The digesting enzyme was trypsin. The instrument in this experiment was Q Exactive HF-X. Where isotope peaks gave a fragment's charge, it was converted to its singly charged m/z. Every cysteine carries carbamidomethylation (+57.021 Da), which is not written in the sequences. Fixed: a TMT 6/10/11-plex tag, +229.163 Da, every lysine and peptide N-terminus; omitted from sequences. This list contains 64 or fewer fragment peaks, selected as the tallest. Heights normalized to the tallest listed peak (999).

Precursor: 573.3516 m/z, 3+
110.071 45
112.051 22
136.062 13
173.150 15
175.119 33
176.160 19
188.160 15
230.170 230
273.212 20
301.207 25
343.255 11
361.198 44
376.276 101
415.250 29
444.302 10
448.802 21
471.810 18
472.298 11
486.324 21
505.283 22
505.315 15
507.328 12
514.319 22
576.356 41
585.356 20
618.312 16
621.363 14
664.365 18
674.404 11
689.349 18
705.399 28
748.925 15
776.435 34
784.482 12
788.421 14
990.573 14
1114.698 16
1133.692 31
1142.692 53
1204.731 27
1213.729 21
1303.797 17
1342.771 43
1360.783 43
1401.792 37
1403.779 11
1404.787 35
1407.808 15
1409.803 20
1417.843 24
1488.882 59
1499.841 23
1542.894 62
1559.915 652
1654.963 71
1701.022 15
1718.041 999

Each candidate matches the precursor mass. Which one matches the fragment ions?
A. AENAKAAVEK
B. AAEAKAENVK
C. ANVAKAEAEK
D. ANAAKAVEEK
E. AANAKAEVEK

C fits best. Number of matched b and y ions: 6 for A, 4 for B, 18 for C, 8 for D and 6 for E.

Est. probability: 99%
What each peak is: 1718.041 (p) | 230.170 (tag ion) | 376.276 (y1) | 1142.692 (b7) | 1342.771 (b9) | 576.356 (y3) | 776.435 (y5) | 1133.692 (y6) | 415.250 (b2) | 705.399 (y4) | 1204.731 (y7) | 301.207 (b1) | 1417.843 (y9) | 514.319 (b3) | 1213.729 (b8) | 486.324 (a3) | 585.356 (b4) | 273.212 (a1) | 471.810 (b5^2+) | 1303.797 (y8) | 1114.698 (a7) | 505.315 (y2) | 507.328 (b6^2+)